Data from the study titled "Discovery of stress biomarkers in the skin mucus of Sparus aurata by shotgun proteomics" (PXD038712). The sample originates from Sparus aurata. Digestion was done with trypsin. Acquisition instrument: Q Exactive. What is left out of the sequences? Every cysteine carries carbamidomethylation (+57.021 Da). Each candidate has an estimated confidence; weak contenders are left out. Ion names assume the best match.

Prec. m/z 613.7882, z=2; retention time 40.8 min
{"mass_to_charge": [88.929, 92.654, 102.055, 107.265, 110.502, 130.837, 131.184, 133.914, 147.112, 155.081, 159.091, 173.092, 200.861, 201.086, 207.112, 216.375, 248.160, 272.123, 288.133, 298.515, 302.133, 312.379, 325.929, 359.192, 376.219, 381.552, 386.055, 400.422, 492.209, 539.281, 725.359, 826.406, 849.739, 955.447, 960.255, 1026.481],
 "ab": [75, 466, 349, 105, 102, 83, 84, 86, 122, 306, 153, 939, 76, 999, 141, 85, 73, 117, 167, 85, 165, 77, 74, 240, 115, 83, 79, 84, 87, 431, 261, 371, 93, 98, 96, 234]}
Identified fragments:
m/z 147.11: y1 +K
m/z 248.16: y2 +T
m/z 376.22: y3 +Q
m/z 539.28: y4 +Y
m/z 725.36: y5 +W
m/z 826.41: y6 +T
m/z 955.45: y7 +E
m/z 1026.48: y8 +A
m/z 201.09: b2 +AE
m/z 272.12: b3 +A
m/z 359.19: y3-NH3
m/z 173.09: a2
m/z 288.13: TW internal
m/z 302.13: AET internal
m/z 102.06: immonium E
m/z 159.09: immonium W
Assignment: AEAETWYQTK (very strong, 99%)
PTMs: none | Chemical formula: C55H79N13O19 | Precursor error: +0.3 ppm | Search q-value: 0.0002 | Protein: Keratin, type II cytoskeletal 8-like (LOC115583920, A0A671XHD7) | Observed mass: 1225.562 Da | Order taken from the database: A1-E2